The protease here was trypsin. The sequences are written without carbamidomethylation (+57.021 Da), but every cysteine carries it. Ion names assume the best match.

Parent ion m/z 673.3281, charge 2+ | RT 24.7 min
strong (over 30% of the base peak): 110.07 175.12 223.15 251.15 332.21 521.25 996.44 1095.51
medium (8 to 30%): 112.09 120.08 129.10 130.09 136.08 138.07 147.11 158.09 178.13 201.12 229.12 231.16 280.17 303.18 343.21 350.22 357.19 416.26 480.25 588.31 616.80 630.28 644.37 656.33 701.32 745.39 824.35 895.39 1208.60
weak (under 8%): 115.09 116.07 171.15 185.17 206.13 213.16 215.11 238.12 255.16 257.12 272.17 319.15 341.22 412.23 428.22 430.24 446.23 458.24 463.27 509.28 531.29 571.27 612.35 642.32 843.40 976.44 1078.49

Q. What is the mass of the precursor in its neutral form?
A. The neutral mass is 1344.642 Da, from (m/z − 1.00728) × 2.

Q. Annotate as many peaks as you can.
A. 175.12 is y1, 521.25 is y4, 824.35 is y7, 895.39 is y8, 996.44 is y9, 1095.51 is y10, 1208.60 is y11, 251.15 is b2, 350.22 is b3, 158.09 is y1-NH3, 343.21 is y3-H2O, 1078.49 is y10-NH3, 332.21 is b3-H2O, 223.15 is a2, 185.17 is int. LV-CO, 201.12 is int. VT, 213.16 is int. LV, 110.07 is H immonium, 112.09 is R-NH3 immonium

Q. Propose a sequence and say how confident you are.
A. HLVTASTDCSVR (high)

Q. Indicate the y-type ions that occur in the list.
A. y1, y4, y7, y8, y9, y10 and y11.